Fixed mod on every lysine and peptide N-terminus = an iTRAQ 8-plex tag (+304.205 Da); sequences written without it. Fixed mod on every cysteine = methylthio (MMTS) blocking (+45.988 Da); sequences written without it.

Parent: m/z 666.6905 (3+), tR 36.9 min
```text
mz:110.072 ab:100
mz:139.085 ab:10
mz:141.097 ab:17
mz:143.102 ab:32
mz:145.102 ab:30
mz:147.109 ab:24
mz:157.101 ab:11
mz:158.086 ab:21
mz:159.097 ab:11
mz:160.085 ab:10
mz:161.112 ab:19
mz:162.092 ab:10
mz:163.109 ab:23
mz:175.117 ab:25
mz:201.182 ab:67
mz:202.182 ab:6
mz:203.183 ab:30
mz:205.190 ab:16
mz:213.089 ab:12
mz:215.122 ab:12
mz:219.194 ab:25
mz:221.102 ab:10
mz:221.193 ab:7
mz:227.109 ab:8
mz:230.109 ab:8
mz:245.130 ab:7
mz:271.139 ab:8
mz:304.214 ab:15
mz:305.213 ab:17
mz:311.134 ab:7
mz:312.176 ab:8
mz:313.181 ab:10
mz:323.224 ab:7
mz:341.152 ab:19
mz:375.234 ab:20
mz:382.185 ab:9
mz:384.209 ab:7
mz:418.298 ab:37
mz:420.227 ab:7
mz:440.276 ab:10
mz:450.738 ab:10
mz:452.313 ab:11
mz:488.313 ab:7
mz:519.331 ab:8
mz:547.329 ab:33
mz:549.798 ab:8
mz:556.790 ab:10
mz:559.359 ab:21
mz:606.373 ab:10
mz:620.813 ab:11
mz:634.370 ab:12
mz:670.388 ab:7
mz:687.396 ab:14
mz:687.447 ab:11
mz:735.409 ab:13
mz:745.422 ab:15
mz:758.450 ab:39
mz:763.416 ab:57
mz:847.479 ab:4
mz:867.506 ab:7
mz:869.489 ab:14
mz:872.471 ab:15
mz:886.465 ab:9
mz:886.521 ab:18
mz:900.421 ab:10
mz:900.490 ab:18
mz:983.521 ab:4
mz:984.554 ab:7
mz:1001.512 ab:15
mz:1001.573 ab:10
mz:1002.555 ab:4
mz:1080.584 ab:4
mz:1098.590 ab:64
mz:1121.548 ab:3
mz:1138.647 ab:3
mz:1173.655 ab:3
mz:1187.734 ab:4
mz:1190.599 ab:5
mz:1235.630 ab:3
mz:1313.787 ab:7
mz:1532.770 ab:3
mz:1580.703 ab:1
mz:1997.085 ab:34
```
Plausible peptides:
  LESEHPDQAQAILSR | very strong
Mods: only the fixed ones | Bond coverage: 11 of 14 | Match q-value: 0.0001 | From protein: Spectrin beta chain, non-erythrocytic 1 (SPTBN1, Q01082) | Residues: 1022-1036 | Observed mass: 1997.050 Da | Residues the ladder does not order: P6-D7, A9-Q10, L13-S14
Annotated peaks: y1 (175.117), y3 (375.234), y4 (488.313), y5 (559.359), y7 (758.450), y8 (886.521), y10 (1098.590), y10 2+ (549.798), y11 (1235.630), b1 (418.298), b2 (547.329), b3 (634.370), b4 (763.416), b5 (900.490), b5 2+ (450.738), b7 2+ (556.790), b8 2+ (620.813), y6-NH3 (670.388), y8-NH3 (869.489), y9-H2O (983.521), y10-H2O (1080.584), a3 (606.373), int(PD) (213.089), int(AQA) (271.139), Imm-H (110.072), tag ion (305.213)

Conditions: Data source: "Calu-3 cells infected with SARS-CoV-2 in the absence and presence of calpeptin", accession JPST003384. Source organism: Homo sapiens. The sample: strain: Calu-3; material: cells. Enzyme used for proteolysis: trypsin. The mass spectrometer used for acquisition was TripleTOF 5600.